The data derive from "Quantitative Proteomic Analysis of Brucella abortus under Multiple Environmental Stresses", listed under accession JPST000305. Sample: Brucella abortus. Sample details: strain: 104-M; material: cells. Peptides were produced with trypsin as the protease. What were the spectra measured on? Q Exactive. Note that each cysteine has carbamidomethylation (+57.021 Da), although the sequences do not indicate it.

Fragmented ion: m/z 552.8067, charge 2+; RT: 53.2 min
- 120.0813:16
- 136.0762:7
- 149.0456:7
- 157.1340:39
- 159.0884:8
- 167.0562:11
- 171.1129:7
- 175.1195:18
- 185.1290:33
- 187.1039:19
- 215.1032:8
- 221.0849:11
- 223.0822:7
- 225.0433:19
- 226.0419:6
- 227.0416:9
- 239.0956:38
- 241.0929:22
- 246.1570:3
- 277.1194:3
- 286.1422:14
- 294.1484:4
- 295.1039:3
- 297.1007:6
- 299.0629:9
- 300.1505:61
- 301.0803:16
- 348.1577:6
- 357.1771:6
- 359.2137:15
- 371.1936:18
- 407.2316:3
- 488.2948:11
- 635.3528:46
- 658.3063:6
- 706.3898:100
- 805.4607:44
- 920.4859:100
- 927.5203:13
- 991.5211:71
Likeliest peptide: IADVAFELAR 0.99
Precursor error: +1.2 ppm
Explained intensity: 61%
From protein: 3-isopropylmalate dehydrogenase (leuB, Q579B1)
Organism: Brucella abortus
Peak annotations: {"y1": 175.1195, "y2": 246.1570, "y5": 635.3528, "y6": 706.3898, "y7": 805.4607, "y8": 920.4859, "y9": 991.5211, "b2": 185.1290, "a2": 157.1340, "int. VA": 171.1129, "int. DV": 215.1032, "int. FE": 277.1194, "int. ADV": 286.1422, "int. AFE": 348.1577, "int. ADVA": 357.1771, "immonium F": 120.0813}